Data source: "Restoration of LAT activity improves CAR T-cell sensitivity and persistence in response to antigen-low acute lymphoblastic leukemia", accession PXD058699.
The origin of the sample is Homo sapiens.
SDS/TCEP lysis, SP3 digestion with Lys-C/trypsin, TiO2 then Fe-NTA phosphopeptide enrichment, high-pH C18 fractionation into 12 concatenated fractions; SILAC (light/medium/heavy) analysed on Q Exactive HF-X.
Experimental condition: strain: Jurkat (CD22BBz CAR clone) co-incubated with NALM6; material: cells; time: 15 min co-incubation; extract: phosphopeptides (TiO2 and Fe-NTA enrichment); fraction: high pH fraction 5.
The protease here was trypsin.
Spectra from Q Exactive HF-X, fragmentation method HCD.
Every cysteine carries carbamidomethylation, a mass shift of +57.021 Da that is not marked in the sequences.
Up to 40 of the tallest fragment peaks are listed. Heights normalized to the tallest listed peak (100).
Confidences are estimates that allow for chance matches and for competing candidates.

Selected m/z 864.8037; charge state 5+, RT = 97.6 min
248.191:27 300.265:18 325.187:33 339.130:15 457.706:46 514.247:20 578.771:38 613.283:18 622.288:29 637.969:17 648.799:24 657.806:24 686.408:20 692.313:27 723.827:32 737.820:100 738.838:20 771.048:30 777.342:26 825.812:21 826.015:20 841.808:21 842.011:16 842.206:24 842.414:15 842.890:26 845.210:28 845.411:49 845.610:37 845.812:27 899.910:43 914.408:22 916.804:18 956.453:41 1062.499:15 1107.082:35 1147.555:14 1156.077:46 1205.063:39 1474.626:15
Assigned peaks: 248.191 y2; 325.187 internal-PLN; 457.706 b8(2+); 514.247 b9(2+); 578.771 b10(2+); 613.283 b11-H2O(2+); 622.288 b11(2+); 637.969 b17(3+); 648.799 b12-H2O(2+); 657.806 b12(2+); 737.820 b13(2+); 777.342 b7; 842.890 b15(2+); 845.210 precursor-H3PO4(5+); 845.411 precursor-H3PO4(5+) M+1; 845.610 precursor-H3PO4(5+) M+2; 845.812 precursor-H3PO4(5+) M+3; 899.910 b16(2+); 914.408 b8; 956.453 b17(2+); 1156.077 y20-H3PO4(2+); 1205.063 y20(2+); 1474.626 b13
Possible peptides:
  DR(+6)EGPTDHLESACPLNLPLQNNHTAADMYLS(ph)PVR(+6)S(ph)PK(+4) (65%)
  DR(+6)EGPTDHLESACPLNLPLQNNHTAADMY(ph)LSPVR(+6)S(ph)PK(+4) (5%)
  DR(+6)EGPTDHLESACPLNLPLQNNHTAADMY(ph)LS(ph)PVR(+6)SPK(+4) (5%)